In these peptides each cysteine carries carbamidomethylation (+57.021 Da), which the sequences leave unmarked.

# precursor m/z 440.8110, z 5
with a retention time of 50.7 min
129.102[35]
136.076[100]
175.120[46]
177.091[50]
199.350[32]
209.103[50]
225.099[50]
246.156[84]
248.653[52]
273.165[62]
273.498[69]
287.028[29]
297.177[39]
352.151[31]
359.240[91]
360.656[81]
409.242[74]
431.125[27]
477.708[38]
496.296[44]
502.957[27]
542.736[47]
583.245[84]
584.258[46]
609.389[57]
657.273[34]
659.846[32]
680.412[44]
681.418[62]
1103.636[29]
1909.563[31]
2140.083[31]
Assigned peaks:
y1: 175.120
y2: 246.156
y3: 359.240
y4: 496.296
y4^2+: 248.653
y5: 609.389
y6: 680.412
y7^2+: 409.242
y7^3+: 273.165
b2: 225.099
b6: 583.245
b7^2+: 360.656
b9^2+: 477.708
internal AH: 209.103
imm(Y): 136.076
Proposed peptide: HSGVSDHYAENDAHALHLAR
Estimated confidence: confident, 99%
Molecular formula: C93H138N32O31
Calculated mass: 2199.0206 Da
Mass error: -0.9 ppm
Bond coverage: 11 of 19
Source protein: Propionyl CoA carboxylase beta subunit (lpg1827, Q5ZUH1)
Position in protein: 241-260
Protein's organism: Legionella pneumophila
Observed mass: 2199.019 Da
Residues the ladder does not order: H1-S2, G3-D6, Y8-A9, E10-A13

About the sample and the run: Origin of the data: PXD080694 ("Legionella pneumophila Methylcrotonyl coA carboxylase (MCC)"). Species listed for the study: Legionella pneumophila subsp. pneumophila and Legionella pneumophila subsp. pneumophila str. Philadelphia 1. Sample conditions: strain: Philadelphia 1 (ATCC 33152); extract: StrepXT affinity purification, SDS-PAGE gel band. The proteins were cleaved with trypsin. Acquired on Orbitrap Exploris 240.